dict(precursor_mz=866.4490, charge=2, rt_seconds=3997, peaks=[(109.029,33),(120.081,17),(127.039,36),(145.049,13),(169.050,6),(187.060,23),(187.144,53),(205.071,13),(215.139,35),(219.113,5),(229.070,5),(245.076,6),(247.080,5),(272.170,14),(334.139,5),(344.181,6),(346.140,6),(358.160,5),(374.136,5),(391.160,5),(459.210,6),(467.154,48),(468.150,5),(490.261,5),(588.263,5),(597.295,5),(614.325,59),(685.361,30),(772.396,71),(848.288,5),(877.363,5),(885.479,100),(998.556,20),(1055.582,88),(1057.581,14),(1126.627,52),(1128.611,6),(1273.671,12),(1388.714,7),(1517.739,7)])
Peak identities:
y(2)+ +PR	272.170
y(6)+	614.325
y(7)+ +A	685.361
y(8)+ +S	772.396
y(9)+ +L	885.479
y(10)+ +I	998.556
y(11)+ +G	1055.582
y(12)+ +A	1126.627
y(13)+ +F	1273.671
y(14)+ +D	1388.714
y(15)+ +E	1517.739
b(2)+ +TL	215.139
b(3)+ +E	344.181
b(4)+ +D	459.210
y(6)-NH3+	597.295
b(5)-H2O+	588.263
a(2)+	187.144
internal FA	219.113
internal ED	245.076
internal DFA	334.139
internal LED	358.160
internal DFAG	391.160
imm(F)	120.081
Ranked matches:
  TLEDFAGILSAPSASPR (99%)
Calculated mass: 1730.8839 Da
Matched intensity: 72%
Bonds covered: 11 of 16
From protein: Alpha-1,3-glucanase/mutanase, putative (AFUB_097510, B0YE16)

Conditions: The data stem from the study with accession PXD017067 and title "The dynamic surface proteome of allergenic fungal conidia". The digest was prepared with trypsin. MS instrument: Q Exactive.